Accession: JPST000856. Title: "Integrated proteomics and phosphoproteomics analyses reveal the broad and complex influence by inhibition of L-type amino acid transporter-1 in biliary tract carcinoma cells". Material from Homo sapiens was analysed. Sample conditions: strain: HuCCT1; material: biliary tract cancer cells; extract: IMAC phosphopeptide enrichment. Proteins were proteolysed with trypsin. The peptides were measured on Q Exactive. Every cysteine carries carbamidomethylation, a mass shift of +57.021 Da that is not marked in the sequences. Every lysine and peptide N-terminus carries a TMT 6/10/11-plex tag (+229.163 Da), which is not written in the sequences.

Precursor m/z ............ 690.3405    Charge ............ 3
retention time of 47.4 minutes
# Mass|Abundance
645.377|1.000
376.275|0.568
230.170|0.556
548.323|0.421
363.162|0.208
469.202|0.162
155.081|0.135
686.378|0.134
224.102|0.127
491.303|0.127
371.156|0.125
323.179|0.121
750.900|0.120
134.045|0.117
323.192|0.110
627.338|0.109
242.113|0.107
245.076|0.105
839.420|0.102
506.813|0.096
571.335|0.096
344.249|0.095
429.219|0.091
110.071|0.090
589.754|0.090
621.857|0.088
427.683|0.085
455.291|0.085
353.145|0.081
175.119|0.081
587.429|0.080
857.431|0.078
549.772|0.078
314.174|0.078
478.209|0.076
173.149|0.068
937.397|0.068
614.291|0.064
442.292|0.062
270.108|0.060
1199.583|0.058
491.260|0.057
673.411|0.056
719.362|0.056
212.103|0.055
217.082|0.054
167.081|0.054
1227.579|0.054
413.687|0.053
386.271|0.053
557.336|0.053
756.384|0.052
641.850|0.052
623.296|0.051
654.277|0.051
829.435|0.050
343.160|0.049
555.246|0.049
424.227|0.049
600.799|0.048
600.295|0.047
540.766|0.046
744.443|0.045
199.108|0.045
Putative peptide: RS[Phospho]GDETPGSEVPGDK (confident, 99%)
Mods: phosphorylation on S2
Chemical formula: C77[13C]8H140N21[15N]2O34P
Cleavages seen: 10 of 14
Source protein: Heterogeneous nuclear ribonucleoprotein U-like protein 2 (HNRNPUL2, Q1KMD3)
Species: Homo sapiens
Stretches of unproven order: S2-D4, P7-G8, S9-E10
Fragment matches: 155.081 [PG internal], 199.108 [TP internal], 217.082 [SE internal], 224.102 [PGS-18 internal], 230.170 [cleaved tag], 242.113 [PGS internal], 245.076 [DE internal], 270.108 [PGD internal], 314.174 [b4-98^2], 323.192 [y4^2], 343.160 [TPGS internal], 363.162 [b4^2], 371.156 [PGSE internal], 376.275 [y1], 386.271 [b1], 427.683 [b5^2], 429.219 [b6-98^2], 455.291 [b2-98], 469.202 [b6-18^2], 478.209 [b6^2], 491.303 [y2], 548.323 [y3], 549.772 [b9-98^2], 555.246 [b8^2], 589.754 [b9-18^2], 614.291 [b10-98^2], 627.338 [b4-98], 645.377 [y4], 654.277 [b10-18^2], 744.443 [y5], 756.384 [b5-98], 857.431 [b6-98], 937.397 [b6-18], 1227.579 [b10-98]